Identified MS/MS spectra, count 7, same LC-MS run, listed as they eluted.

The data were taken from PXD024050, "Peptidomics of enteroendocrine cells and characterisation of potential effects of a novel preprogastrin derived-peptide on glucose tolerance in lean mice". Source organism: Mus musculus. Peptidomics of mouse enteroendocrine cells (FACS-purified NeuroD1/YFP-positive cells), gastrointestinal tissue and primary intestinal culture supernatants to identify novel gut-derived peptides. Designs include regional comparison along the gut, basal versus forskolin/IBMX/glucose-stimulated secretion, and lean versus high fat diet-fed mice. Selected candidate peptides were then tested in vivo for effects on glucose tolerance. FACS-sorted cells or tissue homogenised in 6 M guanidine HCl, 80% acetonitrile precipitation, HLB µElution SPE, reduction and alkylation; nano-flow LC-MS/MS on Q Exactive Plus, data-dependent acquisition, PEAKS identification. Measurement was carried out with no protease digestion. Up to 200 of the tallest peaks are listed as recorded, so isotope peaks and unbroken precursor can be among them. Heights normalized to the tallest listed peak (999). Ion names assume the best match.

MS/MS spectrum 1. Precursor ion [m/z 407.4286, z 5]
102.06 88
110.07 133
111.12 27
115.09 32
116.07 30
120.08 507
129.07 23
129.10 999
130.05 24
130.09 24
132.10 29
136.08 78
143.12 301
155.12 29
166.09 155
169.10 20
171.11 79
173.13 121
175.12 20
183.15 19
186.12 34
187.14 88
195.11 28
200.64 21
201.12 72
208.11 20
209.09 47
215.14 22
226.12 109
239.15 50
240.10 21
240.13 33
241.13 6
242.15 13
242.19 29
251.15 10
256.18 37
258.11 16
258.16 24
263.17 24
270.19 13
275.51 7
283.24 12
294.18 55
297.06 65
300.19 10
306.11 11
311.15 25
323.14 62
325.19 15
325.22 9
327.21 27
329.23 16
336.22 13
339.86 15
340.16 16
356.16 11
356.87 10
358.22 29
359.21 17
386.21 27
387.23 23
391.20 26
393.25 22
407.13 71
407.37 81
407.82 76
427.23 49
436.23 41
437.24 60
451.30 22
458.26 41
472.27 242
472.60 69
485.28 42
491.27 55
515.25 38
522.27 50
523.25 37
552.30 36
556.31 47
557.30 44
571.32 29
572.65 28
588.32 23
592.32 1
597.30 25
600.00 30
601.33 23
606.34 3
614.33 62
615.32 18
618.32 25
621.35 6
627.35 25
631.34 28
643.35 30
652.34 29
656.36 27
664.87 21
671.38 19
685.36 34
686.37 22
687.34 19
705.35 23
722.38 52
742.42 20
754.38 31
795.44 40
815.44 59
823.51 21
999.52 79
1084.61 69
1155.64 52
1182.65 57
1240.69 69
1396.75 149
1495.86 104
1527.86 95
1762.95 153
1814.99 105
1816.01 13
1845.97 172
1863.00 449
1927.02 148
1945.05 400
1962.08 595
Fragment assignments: 166.09: y1+, 294.18: y2+, 522.27: y4+, 722.38: y6+, 1863.00: y15+, 1962.08: y16+, 171.11: b2+, 327.21: b3+, 556.31: b5+, 685.36: b6+, 592.32: b10++, 656.36: b11++, 391.20: y3-NH3+, 618.32: y5-NH3+, 705.35: y6-NH3+, 1845.97: y15-NH3+, 1945.05: y16-NH3+, 795.44: b7-H2O+, 143.12: a2+, 386.21: RTQ internal, 485.28: VRTQ internal, 515.25: RTQE internal, 102.06: imm(E), 120.08: imm(F), 686.37: b6+ 13C
Best hit: AVRTQEKEQIKSLNNKF
How sure: 0.99

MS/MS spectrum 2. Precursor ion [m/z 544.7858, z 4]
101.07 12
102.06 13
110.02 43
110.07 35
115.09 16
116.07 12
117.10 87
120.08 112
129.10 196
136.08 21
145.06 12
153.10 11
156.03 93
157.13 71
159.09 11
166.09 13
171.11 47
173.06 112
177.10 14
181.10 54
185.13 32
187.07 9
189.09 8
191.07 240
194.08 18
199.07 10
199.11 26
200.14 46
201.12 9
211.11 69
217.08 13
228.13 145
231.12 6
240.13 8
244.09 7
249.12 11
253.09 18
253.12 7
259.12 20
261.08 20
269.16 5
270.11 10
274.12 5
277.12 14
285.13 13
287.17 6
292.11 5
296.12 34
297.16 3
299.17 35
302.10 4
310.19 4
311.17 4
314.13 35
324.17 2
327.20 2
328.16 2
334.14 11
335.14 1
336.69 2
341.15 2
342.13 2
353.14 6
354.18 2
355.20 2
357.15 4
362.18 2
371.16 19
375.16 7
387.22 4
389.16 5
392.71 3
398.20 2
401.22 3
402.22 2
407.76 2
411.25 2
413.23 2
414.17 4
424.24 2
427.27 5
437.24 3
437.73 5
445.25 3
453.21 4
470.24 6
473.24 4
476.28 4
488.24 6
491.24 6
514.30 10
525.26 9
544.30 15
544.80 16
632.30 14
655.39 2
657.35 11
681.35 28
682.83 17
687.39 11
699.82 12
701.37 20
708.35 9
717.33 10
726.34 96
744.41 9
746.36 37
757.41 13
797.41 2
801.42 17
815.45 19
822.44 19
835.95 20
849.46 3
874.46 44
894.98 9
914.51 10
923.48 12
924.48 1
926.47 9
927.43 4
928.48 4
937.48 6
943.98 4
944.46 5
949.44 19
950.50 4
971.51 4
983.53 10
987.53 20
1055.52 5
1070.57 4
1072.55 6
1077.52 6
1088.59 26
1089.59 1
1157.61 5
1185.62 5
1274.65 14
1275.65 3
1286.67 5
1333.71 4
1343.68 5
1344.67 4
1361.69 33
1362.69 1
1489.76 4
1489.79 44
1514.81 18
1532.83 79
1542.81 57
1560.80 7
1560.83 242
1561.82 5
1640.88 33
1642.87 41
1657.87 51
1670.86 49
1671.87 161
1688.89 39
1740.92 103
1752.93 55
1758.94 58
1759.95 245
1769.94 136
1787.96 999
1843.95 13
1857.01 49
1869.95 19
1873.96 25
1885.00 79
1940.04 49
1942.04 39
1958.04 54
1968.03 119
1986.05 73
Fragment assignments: 191.07: y2+, 292.11: y3+, 389.16: y4+, 470.24: y16++++, 228.13: b2+, 299.17: b3+, 427.27: b4+, 514.30: b5+, 801.42: b7+, 401.22: b7++, 914.51: b8+, 1640.88: b14+, 1787.96: b15+, 1885.00: b16+, 1986.05: b17+, 173.06: y2-H2O+, 371.16: y4-H2O+, 211.11: b2-NH3+, 392.71: b7-NH3++, 1769.94: b15-H2O+, 1968.03: b17-H2O+, 200.14: a2+, 1857.01: a16+, 171.11: PT-CO internal, 181.10: PT-H2O internal, 187.07: EG internal, 189.09: TD-CO internal, 199.07: TD-H2O internal, 199.11: PT internal, 217.08: TD internal, 249.12: FE-CO internal, 269.16: AKS-H2O internal, 274.12: SW internal, 277.12: FE internal, 285.13: HF internal, 287.17: AKS internal, 296.12: PTD-H2O internal, 314.13: PTD internal, 334.14: FEG internal, 414.17: HFE internal, 101.07: imm(Q), 102.06: imm(E), 110.07: imm(H), 120.08: imm(F), 159.09: imm(W), 335.14: FEG internal 13C
Best hit: VQAKSWTLKKHFEGFPTDG
How sure: 0.99

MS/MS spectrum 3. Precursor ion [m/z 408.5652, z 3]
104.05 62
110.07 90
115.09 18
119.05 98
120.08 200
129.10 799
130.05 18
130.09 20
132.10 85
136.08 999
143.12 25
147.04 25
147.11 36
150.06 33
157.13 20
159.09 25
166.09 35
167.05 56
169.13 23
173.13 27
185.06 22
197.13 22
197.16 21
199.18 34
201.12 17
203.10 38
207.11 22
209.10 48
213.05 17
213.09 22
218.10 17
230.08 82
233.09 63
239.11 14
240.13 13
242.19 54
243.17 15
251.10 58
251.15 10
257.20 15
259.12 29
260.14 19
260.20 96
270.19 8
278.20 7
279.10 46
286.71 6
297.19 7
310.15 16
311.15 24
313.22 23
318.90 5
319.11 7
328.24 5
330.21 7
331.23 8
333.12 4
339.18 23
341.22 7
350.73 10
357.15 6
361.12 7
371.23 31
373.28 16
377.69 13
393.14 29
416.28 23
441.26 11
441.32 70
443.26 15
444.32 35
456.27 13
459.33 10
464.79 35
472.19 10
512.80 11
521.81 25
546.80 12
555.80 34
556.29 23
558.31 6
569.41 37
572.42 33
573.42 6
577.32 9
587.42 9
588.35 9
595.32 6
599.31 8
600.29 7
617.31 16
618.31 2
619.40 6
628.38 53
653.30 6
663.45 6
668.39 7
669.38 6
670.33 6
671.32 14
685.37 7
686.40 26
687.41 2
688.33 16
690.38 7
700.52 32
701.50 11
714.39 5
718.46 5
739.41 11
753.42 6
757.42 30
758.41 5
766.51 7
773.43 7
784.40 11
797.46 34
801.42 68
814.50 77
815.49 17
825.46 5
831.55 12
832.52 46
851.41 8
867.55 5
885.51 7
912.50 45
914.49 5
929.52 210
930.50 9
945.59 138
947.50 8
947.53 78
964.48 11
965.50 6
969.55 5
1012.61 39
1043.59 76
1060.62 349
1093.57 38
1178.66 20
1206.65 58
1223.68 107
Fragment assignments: 132.10: y1+, 260.20: y2+, 373.28: y3+, 444.32: y4+, 286.71: y5++, 700.52: y6+, 831.55: y7+, 416.28: y7++, 945.59: y8+, 1060.62: y9+, 279.10: b2+, 393.14: b3+, 851.41: b7+, 964.48: b8+, 546.80: b9++, 242.19: y2-H2O+, 243.17: y2-NH3+, 278.20: y5-NH3++, 464.79: y8-NH3++, 1043.59: y9-NH3+, 521.81: y9-H2O++, 251.10: a2+, 1223.68: p+, 313.22: KAL internal, 361.12: DNM internal, 441.32: KKAL internal, 104.05: imm(M), 136.08: imm(Y)
Best hit: YDNMKKALKL
How sure: 0.99

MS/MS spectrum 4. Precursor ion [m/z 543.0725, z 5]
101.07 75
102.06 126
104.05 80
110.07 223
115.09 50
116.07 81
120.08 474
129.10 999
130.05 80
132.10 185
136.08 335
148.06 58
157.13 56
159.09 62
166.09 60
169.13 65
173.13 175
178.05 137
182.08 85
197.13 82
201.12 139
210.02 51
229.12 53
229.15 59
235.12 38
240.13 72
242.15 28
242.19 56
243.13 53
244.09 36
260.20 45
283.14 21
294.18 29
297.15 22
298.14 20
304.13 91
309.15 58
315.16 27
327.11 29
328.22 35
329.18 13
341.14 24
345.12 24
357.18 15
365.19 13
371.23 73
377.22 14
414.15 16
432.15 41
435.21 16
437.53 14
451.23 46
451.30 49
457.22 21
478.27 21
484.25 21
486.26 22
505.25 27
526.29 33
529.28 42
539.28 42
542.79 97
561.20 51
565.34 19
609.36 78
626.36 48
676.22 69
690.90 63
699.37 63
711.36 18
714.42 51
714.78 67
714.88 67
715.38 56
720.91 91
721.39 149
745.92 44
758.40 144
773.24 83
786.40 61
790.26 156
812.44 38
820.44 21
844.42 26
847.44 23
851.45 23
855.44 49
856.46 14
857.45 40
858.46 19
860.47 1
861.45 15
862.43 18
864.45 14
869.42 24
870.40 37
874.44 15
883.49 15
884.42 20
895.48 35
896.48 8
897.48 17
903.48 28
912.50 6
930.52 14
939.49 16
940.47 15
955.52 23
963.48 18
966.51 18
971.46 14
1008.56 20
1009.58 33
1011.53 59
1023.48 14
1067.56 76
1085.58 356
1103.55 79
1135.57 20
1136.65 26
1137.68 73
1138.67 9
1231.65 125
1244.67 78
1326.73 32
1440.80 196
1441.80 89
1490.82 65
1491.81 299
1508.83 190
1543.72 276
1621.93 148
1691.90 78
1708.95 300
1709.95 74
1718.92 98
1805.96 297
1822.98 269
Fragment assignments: 132.10: y1+, 260.20: y2+, 526.29: y4+, 377.22: y6++, 690.90: y11++, 1508.83: y12+, 1621.93: y13+, 1708.95: y14+, 1822.98: y15+, 345.12: b3+, 432.15: b4+, 561.20: b5+, 676.22: b6+, 790.26: b7+, 242.19: y2-H2O+, 371.23: y3-H2O+, 1490.82: y12-H2O+, 1491.81: y12-NH3+, 745.92: y12-H2O++, 1691.90: y14-NH3+, 1805.96: y15-NH3+, 903.48: y15-NH3++, 1067.56: y18-NH3++, 327.11: b3-H2O+, 414.15: b4-H2O+, 773.24: b7-NH3+, 297.15: NSL-H2O internal, 315.16: NSL internal, 329.18: SLQ internal, 101.07: imm(Q), 102.06: imm(E), 110.07: imm(H), 1709.95: y14+ 13C
Best hit: PSC[Carbamidomethyl]SEDNVNSLQELEKKINHEKL
How sure: 0.99

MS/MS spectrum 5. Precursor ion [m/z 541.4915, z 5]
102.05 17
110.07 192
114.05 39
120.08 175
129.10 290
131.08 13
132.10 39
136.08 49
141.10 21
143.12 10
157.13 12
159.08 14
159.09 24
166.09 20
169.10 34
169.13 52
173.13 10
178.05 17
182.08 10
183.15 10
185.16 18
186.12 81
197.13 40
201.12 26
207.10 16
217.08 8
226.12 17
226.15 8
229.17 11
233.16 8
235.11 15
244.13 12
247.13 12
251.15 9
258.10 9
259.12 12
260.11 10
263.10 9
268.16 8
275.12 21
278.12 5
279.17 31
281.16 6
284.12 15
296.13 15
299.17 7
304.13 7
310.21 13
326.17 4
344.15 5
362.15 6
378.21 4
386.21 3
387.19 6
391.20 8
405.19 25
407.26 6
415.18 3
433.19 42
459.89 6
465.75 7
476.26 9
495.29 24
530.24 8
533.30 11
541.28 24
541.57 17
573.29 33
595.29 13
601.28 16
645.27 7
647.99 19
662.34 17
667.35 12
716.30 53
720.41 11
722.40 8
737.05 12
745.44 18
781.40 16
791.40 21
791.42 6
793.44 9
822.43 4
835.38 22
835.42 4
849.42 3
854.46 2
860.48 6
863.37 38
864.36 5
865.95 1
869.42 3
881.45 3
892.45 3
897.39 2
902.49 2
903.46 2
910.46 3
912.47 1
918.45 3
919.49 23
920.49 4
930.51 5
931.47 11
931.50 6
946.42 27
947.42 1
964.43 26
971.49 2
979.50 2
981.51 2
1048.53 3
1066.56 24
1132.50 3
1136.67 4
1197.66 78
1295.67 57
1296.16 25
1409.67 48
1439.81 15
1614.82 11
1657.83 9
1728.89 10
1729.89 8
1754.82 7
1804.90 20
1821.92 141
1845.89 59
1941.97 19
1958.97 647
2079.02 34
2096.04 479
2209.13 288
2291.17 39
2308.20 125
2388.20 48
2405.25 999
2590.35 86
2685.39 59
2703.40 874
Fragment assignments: 132.10: y1+, 860.48: y6+, 667.35: y10++, 1821.92: y14+, 1958.97: y15+, 2096.04: y16+, 1048.53: y16++, 2209.13: y17+, 737.05: y17+++, 2308.20: y18+, 2405.25: y19+, 2590.35: y21+, 1295.67: y21++, 114.05: b1+, 299.17: b3+, 495.29: b5+, 745.44: b7+, 1657.83: y13-NH3+, 1804.90: y14-NH3+, 1941.97: y15-NH3+, 971.49: y15-NH3++, 2079.02: y16-NH3+, 2291.17: y18-NH3+, 2388.20: y19-NH3+, 281.16: b3-H2O+, 378.21: b4-H2O+, 2703.40: p+, 169.13: PV-CO internal, 186.12: GK internal, 197.13: PV internal, 226.15: KP internal, 247.13: HH-CO internal, 251.15: LH internal, 275.12: HH internal, 310.21: PVL internal, 102.05: imm(E), 110.07: imm(H), 120.08: imm(F), 159.09: imm(W), 1296.16: y21++ 13C
Best hit: [Acetyl]-AGKPVLHHFNARGRMEC[Carbamidomethyl]IRWLL
How sure: 0.90

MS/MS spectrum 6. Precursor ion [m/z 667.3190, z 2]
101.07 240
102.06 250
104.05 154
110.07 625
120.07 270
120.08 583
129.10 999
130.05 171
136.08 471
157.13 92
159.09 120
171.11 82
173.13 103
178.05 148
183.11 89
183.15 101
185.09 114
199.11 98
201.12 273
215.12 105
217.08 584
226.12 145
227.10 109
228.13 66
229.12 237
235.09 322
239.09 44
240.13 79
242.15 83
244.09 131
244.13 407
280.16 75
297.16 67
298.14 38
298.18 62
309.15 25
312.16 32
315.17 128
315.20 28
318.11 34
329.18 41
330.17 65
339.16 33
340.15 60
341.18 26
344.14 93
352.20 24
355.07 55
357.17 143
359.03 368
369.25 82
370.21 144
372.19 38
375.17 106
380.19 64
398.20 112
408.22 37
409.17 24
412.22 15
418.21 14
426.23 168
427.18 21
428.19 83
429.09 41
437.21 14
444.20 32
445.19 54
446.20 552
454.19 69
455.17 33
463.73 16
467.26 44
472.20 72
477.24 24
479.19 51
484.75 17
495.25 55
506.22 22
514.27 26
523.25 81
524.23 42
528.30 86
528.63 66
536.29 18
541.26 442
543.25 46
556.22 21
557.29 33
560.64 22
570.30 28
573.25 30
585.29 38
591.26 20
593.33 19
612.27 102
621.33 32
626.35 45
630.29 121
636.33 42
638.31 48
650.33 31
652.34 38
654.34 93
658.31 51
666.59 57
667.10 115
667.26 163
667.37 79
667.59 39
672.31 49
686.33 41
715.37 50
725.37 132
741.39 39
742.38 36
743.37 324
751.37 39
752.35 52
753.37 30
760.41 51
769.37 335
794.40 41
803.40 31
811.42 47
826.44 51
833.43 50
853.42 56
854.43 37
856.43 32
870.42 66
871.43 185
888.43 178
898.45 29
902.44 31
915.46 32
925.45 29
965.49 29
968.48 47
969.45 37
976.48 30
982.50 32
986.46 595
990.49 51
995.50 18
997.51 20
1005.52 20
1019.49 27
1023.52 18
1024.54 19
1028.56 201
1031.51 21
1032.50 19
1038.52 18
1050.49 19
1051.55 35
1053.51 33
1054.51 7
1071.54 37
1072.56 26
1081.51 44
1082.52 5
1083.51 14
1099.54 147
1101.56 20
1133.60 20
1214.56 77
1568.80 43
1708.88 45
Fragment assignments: 120.07: y1+, 235.09: y2+, 591.26: y5+, 888.43: y8+, 244.13: b2+, 315.17: b3+, 446.20: b4+, 630.29: b6+, 743.37: b7+, 372.19: b7++, 871.43: b8+, 986.46: b9+, 1099.54: b10+, 1214.56: b11+, 102.06: y1-H2O+, 217.08: y2-H2O+, 330.17: y3-H2O+, 445.19: y4-H2O+, 573.25: y5-H2O+, 686.33: y6-H2O+, 870.42: y8-H2O+, 226.12: b2-H2O+, 227.10: b2-NH3+, 297.16: b3-H2O+, 298.14: b3-NH3+, 428.19: b4-H2O+, 612.27: b6-H2O+, 725.37: b7-H2O+, 853.42: b8-H2O+, 418.21: a4+, 658.31: p-H2O++, 280.16: PSL-H2O internal, 298.18: PSL internal, 318.11: DAM internal, 329.18: SLQ internal, 344.14: DLD internal, 357.17: LQD internal, 426.23: PSLQ internal, 444.20: SLQD internal, 472.20: QDLD internal, 541.26: PSLQD internal, 654.34: PSLQDL internal, 101.07: imm(Q), 104.05: imm(M), 854.43: b8-H2O+ 13C
Best hit: KDAMPSLQDLDT
How sure: 0.99

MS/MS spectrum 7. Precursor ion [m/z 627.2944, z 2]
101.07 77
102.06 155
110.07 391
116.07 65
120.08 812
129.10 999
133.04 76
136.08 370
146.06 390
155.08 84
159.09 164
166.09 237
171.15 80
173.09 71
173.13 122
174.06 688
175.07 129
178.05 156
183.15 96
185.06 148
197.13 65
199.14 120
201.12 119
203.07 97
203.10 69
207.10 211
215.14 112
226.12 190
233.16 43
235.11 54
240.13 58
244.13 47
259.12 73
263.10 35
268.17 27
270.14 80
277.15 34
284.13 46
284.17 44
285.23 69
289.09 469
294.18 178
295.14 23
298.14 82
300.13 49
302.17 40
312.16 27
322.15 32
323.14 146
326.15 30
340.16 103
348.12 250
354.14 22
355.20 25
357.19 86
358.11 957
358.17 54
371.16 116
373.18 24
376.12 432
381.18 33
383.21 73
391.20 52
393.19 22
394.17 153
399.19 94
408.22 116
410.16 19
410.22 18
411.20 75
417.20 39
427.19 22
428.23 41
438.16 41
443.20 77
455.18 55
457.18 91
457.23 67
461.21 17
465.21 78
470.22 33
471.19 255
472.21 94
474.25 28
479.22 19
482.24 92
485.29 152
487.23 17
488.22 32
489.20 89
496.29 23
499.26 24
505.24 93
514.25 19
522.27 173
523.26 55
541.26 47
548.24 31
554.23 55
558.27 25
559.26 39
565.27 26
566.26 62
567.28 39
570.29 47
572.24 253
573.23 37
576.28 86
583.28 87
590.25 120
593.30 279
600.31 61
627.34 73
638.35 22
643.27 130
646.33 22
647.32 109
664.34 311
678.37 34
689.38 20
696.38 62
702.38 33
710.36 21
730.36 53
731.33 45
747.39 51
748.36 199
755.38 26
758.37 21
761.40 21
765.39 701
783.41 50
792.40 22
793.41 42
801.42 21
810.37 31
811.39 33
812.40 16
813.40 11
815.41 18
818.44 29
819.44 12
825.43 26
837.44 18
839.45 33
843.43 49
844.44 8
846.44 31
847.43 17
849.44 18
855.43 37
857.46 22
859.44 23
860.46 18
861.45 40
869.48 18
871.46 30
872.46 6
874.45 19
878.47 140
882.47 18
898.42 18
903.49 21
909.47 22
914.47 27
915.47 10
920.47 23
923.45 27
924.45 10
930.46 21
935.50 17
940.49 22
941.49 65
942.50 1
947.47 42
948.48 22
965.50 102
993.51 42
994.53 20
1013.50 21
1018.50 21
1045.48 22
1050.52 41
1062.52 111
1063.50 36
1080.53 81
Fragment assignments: 166.09: y1+, 294.18: y2+, 408.22: y3+, 522.27: y4+, 593.30: y5+, 664.34: y6+, 765.39: y7+, 878.47: y8+, 965.50: y9+, 1080.53: y10+, 174.06: b1+, 289.09: b2+, 376.12: b3+, 489.20: b4+, 590.25: b5+, 277.15: y2-NH3+, 391.20: y3-NH3+, 505.24: y4-NH3+, 576.28: y5-NH3+, 647.32: y6-NH3+, 748.36: y7-NH3+, 860.46: y8-H2O+, 861.45: y8-NH3+, 474.25: y9-H2O++, 1062.52: y10-H2O+, 1063.50: y10-NH3+, 358.11: b3-H2O+, 471.19: b4-H2O+, 572.24: b5-H2O+, 643.27: b6-H2O+, 146.06: a1+, 348.12: a3+, 461.21: a4+, 155.08: TA-H2O internal, 173.09: TA internal, 173.13: SL-CO internal, 175.07: DS-CO internal, 185.06: DS-H2O internal, 197.13: LT-H2O internal, 201.12: SL internal, 203.07: DS internal, 215.14: LT internal, 226.12: TAA-H2O internal, 244.13: TAA internal, 300.13: ANN internal, 302.17: SLT internal, 357.19: NNK internal, 417.20: DSLT internal, 428.23: ANNK internal, 120.08: imm(F)
Best hit: [Acetyl]-MDSLTAANNKF
How sure: 0.99